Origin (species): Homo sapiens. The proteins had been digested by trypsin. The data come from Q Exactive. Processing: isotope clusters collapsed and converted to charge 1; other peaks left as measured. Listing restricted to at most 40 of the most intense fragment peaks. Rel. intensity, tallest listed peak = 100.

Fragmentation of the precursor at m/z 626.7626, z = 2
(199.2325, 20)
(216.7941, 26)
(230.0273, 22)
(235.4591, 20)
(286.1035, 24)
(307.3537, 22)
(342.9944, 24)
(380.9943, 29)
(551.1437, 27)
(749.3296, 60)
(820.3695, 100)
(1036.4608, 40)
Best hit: DTSEAPSSSDEK (90%)
Monoisotopic mass: 1251.5103 Da; Explained intensity: 54%; Species: Homo sapiens; Measured neutral mass: 1251.511 Da; Residues whose order the peaks leave open: D1-T2, S3-E4, P6-K12
Fragment ions:
ion	m/z
y8	820.3695
y7	749.3296
y10	1036.4608
b3-H2O	286.1035